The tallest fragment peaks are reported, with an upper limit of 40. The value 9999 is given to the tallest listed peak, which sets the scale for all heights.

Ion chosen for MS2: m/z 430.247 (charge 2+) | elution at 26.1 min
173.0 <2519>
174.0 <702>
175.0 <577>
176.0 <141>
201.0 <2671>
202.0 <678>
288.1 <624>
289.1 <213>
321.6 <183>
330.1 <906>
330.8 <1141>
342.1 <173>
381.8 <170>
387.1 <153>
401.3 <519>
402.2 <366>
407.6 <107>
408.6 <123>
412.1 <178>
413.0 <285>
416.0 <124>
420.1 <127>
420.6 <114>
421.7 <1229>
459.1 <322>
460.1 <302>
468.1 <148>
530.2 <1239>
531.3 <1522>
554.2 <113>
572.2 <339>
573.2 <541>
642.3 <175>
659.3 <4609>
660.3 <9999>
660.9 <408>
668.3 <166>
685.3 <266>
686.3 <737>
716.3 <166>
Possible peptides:
1. ETVELIR: 25%
2. ETVELLR: 25%
3. anything else: 50%
These differ only by I and L, which have the same mass.
Fragment ions, taking the likeliest candidate: 175.0 = y1, 288.1 = y2, 330.1 = b3, 401.3 = y3, 459.1 = b4, 530.2 = y4, 572.2 = b5, 685.3 = b6

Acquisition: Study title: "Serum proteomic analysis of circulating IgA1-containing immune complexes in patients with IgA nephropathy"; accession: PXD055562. Sample source (organism): Homo sapiens. Proteins were digested with trypsin. These spectra were measured on LTQ Orbitrap Velos. MS2 resolution: low (0.5 m/z tolerance).